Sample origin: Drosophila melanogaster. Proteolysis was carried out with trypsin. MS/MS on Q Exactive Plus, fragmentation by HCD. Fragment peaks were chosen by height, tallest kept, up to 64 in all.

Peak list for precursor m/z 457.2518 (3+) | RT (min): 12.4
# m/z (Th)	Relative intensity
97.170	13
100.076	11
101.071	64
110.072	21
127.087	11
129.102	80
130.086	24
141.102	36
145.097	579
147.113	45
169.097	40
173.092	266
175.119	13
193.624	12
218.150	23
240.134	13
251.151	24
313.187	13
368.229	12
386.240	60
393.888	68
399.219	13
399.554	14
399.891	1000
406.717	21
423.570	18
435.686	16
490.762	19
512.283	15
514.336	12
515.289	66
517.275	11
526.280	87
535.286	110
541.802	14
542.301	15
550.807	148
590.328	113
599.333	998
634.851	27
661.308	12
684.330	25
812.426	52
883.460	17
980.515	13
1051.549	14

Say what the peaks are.
147.113 [y(1)+], 218.150 [y(2)+], 145.097 [y(3)++], 386.240 [y(4)+], 193.624 [y(4)++], 514.336 [y(5)+], 515.289 [y(9)++], 550.807 [y(10)++], 599.333 [y(11)++], 399.891 [y(11)+++], 634.851 [y(12)++], 423.570 [y(12)+++], 173.092 [b(2)+], 129.102 [y(1)-H2O+], 130.086 [y(1)-NH3+], 368.229 [y(4)-H2O+], 313.187 [y(6)-H2O++], 541.802 [y(10)-H2O++], 590.328 [y(11)-H2O++], 141.102 [internal-AP-CO], 169.097 [internal-AP], 240.134 [internal-APA], 684.330 [internal-PATREE], 542.301 [y(10)-H2O++ isotope]

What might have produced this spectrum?
TAPATREEKPAAK [0.99]